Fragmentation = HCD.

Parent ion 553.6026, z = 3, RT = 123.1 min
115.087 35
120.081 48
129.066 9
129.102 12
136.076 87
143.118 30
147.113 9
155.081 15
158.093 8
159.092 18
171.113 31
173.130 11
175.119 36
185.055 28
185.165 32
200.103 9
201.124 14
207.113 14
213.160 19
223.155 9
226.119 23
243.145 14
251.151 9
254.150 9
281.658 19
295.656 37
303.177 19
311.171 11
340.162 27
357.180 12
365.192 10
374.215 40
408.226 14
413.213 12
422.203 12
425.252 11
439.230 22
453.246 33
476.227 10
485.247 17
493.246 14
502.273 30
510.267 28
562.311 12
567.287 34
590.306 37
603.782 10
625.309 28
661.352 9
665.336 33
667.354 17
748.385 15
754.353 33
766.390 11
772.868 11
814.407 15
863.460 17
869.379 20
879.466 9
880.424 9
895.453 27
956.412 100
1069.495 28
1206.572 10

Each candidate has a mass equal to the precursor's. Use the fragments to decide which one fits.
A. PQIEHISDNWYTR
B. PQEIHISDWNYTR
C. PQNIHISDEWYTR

Candidate C.

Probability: 0.99
Annotated peaks:
175.119: y1
439.230: y3
625.309: y4
754.353: y5
869.379: y6
956.412: y7
1069.495: y8
603.782: y9++
226.119: b2
340.162: b3
453.246: b4
590.306: b5
295.656: b5++
158.093: y1-NH3
422.203: y3-NH3
772.868: y12-NH3++
425.252: a4
562.311: a5
173.130: internal IS-CO
201.124: internal IS
223.155: internal IH-CO
251.151: internal IH
365.192: internal NIH
136.076: imm(Y)
159.092: imm(W)